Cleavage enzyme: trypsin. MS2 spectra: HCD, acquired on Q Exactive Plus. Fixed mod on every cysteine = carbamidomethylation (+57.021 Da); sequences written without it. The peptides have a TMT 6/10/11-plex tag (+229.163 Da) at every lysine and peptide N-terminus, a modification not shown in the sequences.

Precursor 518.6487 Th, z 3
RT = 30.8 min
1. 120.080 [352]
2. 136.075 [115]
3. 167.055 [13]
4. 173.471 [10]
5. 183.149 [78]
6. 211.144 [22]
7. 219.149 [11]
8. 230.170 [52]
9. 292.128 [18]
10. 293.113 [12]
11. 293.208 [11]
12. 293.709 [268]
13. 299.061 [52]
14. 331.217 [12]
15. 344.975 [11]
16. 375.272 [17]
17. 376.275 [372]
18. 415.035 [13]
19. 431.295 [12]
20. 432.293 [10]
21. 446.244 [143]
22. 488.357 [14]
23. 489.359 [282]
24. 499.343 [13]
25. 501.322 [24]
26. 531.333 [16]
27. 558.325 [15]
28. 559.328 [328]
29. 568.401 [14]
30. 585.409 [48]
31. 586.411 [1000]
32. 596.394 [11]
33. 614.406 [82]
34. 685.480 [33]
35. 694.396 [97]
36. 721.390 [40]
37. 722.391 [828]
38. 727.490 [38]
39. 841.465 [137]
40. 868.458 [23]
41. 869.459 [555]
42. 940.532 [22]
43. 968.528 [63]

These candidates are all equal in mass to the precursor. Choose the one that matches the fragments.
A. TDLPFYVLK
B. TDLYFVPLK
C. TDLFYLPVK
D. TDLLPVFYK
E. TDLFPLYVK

It's B: TDLYFVPLK. Count the b and y ions that match: 5 for A, 11 for B, 6 for C, 4 for D and 4 for E.

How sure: very strong, 99%
Identified fragments: immonium F = 120.080, immonium Y = 136.075, internal PL-CO = 183.149, internal PL = 211.144, whole tag = 230.170, y3++ = 293.709, b1 = 331.217, y1 = 376.275, b2 = 446.244, y2 = 489.359, a3 = 531.333, b3 = 559.328, y3-H2O = 568.401, y3 = 586.411, y4 = 685.480, a4 = 694.396, b4 = 722.391, a5 = 841.465, b5 = 869.459, a6 = 940.532, b6 = 968.528